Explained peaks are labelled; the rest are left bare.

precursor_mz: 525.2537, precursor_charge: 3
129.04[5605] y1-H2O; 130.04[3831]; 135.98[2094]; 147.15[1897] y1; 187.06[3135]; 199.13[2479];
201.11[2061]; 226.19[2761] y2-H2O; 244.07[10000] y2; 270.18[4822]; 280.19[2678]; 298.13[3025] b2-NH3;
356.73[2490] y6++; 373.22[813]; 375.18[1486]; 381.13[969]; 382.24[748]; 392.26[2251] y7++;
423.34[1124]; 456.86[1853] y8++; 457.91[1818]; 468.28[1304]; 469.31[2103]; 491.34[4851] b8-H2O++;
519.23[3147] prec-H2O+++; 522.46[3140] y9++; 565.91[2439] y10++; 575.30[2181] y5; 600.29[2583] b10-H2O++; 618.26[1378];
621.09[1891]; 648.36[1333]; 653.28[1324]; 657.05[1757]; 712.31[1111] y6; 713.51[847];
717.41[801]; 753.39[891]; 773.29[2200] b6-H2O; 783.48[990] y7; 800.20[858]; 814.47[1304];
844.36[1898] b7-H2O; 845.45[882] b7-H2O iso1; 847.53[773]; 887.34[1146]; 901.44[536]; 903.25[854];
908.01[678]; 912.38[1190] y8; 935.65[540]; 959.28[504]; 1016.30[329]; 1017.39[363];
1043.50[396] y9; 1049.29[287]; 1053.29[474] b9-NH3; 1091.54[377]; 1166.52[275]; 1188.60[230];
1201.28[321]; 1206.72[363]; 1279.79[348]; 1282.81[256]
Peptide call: QWESMEAHAFLPK, almost certain, 99%
Formula: C72H104N18O20S
Calculated monoisotopic mass: 1572.7395 Da
Mass error: -0.1 ppm
Explained intensity: 52%
Cleavages seen: 8 of 12
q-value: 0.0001
Measured neutral mass: 1572.739 Da
Residues whose order the peaks leave open: Q1-E3, A9-L11

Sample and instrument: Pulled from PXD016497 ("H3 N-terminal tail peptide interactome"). The sample analysed here came from Xenopus laevis. Experimental condition: material: egg extract; extract: biotinylated H3.3 N-terminal tail peptide pull-down, streptavidin beads. The protease here was trypsin. Acquired on Orbitrap Fusion with HCD. Fragment masses are of low resolution, good to about 0.5 m/z.